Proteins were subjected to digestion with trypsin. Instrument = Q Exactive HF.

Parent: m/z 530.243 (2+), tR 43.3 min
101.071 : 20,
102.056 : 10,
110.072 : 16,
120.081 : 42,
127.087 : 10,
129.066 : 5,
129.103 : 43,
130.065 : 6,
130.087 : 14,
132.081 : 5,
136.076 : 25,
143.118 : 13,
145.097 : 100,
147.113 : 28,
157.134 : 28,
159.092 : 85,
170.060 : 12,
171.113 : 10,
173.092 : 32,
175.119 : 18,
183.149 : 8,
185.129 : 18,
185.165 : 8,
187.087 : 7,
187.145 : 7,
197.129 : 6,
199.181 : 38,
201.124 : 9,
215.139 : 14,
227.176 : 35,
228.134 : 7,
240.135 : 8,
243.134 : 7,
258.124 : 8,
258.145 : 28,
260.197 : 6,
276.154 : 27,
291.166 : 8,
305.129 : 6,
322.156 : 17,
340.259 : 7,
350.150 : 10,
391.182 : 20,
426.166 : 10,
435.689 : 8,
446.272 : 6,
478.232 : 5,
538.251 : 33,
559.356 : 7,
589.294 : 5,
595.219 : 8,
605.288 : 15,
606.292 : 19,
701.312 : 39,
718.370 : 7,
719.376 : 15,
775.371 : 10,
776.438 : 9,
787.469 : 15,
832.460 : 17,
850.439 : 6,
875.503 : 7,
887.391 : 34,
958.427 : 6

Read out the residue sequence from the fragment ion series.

The precursor is at m/z 530.243, its charge is 2+, and its neutral mass is 1058.471 Da.

Reading the y ions from the C-terminus, with water plus a proton (19.018) as the start:
y1 147.113: +128.095 = K
y2 276.154: +129.041 = E
y3 391.182: +115.028 = D
y4 538.251: +147.069 = F
y5 701.312: +163.061 = Y
y6 887.391: +186.079 = W
y7 958.427: +71.036 = A
Going from the last y ion to the whole peptide (MH+): 101.05 = T

TAWYFDEK is the matched peptide, and its calculated mass is 1058.471 Da.

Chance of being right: 0.99
Fragment assignments:
y1 +K	147.113
y2 +E	276.154
y3 +D	391.182
y4 +F	538.251
y5 +Y	701.312
y6 +W	887.391
y7 +A	958.427
b2 +TA	173.092
y1-H2O	129.103
y1-NH3	130.087
y2-H2O	258.145
y6-NH3^2+	435.689
a2	145.097
int(AW)	258.124
int(WY-CO)	322.156
int(WY)	350.150
int(YFD)	426.166
immonium E	102.056
immonium F	120.081
immonium Y	136.076
immonium W	159.092